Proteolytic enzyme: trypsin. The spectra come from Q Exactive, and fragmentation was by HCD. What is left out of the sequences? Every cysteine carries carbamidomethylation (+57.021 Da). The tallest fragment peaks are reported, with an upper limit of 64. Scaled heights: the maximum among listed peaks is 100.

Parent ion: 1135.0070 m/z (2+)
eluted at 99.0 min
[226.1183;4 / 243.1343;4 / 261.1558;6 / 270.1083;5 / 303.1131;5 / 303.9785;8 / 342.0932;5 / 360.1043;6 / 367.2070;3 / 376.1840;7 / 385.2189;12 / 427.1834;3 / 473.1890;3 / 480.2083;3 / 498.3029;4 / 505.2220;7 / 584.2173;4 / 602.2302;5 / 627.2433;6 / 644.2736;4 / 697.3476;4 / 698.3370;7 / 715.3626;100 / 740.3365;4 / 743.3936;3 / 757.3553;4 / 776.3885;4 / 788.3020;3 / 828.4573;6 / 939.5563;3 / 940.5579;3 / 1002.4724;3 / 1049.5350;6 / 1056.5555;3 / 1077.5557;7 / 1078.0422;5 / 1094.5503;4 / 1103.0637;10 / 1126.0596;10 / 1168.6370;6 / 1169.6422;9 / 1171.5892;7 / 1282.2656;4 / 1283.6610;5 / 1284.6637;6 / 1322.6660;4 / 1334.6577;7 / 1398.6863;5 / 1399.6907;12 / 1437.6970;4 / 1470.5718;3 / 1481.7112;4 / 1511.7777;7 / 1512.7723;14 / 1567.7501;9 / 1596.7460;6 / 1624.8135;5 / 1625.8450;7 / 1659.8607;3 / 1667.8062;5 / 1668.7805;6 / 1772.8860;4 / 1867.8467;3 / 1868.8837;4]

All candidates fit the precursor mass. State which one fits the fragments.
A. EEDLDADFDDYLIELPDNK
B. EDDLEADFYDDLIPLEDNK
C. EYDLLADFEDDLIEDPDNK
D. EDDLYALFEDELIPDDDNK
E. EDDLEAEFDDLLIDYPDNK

Result: B, EDDLEADFYDDLIPLEDNK. How many b and y ions match? 10 for A, 15 for B, 2 for C, 4 for D and 7 for E.

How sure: 99%
Fragment ions:
243.13 → int LE
261.16 → y2
342.09 → b3-H2O
360.10 → b3
376.18 → y3
473.19 → b4
505.22 → y4
584.22 → b5-H2O
602.23 → b5
697.35 → y6-H2O
698.34 → y6-NH3
715.36 → y6
788.30 → b7
828.46 → y7
1056.56 → y9
1171.59 → y10
1334.66 → y11
1481.71 → y12
1596.75 → y13
1667.81 → y14
Likely co-fragmented peptide: DGPLNM[+15.9949]ILDDGGDLTNLIHTK, charge 2, m/z 1134.56; its peaks: b3 270.11, y3 385.22, y4 498.30, b6 644.27, b7 757.36, y11 1168.64, y12 1283.66, y13 1398.69, y14 1511.78